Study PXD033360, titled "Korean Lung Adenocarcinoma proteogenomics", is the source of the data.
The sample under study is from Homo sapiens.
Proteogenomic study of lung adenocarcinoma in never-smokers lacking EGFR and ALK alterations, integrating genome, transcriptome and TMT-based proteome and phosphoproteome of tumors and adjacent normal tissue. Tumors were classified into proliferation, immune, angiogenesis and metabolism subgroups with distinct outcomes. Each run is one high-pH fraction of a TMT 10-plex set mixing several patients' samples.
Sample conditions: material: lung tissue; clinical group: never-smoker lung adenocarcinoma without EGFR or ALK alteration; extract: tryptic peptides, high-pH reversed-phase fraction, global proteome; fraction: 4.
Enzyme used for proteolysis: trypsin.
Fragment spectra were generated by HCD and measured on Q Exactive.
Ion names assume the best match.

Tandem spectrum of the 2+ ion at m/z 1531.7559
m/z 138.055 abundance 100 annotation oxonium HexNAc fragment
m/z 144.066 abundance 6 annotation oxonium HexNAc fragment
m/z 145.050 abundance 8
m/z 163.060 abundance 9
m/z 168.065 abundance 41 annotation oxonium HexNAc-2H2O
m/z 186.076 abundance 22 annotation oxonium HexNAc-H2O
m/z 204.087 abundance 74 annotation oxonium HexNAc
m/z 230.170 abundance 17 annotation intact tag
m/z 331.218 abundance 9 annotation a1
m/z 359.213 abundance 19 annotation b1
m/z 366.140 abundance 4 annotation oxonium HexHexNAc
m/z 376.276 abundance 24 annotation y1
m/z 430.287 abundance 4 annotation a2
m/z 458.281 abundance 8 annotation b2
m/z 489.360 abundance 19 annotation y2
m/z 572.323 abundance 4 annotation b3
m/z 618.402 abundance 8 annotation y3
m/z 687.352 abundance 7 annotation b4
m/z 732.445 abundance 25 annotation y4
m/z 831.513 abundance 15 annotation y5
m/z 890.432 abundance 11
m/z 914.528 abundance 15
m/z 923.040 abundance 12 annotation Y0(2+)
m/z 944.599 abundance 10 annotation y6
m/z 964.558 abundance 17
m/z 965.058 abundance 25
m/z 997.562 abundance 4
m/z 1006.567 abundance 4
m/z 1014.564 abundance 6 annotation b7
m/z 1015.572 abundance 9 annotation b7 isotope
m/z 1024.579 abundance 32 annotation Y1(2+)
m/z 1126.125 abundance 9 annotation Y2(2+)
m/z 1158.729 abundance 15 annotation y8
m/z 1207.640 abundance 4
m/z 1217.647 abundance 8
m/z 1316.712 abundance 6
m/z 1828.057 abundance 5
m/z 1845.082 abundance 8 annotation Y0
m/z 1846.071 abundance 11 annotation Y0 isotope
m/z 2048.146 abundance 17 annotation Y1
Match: [TMT6plex]-EVN[Glycan:HexNAc2Hex5]DTLLVNELK[TMT6plex] via the M+1 peak
How sure: 0.90
Close rivals: none
Molecular formula: C122[13C]8H219N19[15N]2O61; Calculated mass: 3060.4889 Da; Share of listed intensity explained: 82%; Backbone bonds with an ion: 10 of 11; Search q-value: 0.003; Precursor neutral mass: 3061.497 Da (M+1 peak)